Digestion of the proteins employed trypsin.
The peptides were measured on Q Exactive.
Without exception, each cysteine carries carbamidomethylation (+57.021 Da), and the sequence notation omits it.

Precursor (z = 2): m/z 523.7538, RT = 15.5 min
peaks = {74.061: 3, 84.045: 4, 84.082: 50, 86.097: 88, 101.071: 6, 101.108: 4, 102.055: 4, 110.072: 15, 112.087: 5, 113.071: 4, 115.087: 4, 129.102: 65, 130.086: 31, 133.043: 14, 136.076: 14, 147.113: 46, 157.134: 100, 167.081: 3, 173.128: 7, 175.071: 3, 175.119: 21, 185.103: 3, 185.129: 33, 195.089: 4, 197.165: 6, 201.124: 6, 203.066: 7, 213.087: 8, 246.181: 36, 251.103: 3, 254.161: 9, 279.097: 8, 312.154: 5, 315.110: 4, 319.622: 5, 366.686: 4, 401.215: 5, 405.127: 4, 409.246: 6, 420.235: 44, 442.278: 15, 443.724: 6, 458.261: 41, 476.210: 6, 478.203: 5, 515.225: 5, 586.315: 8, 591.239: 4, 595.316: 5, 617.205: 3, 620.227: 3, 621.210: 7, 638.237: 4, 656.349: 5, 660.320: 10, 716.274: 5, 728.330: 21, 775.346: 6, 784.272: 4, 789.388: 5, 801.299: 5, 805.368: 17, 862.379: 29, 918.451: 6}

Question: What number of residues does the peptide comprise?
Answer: Residues: 10.

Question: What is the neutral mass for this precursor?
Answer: 1045.493 Da = 2 × (m/z − 1.00728).

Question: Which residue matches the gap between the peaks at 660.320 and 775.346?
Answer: It works out to 115.026, which fits aspartate (D) (residue mass 115.027).

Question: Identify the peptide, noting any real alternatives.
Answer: ALSDSDPDVK
Assignment confidence: 99%
Runners-up: nothing close

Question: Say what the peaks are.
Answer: 157.134 [a2] | 86.097 [immonium L/I] | 129.102 [y1-H2O] | 84.082 [immonium K-NH3] | 147.113 [y1] | 458.261 [y4] | 246.181 [y2] | 185.129 [b2] | 130.086 [y1-NH3] | 862.379 [y8] | 660.320 [y6] | 213.087 [internal DP] | 173.128 [internal LS-CO] | 203.066 [internal SD] | 201.124 [internal LS] | 775.346 [y7] | 312.154 [internal PDV] | 101.108 [immonium K] | 405.127 [internal SDSD] | 175.071 [internal SD-CO]

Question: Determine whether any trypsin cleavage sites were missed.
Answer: The peptide contains none.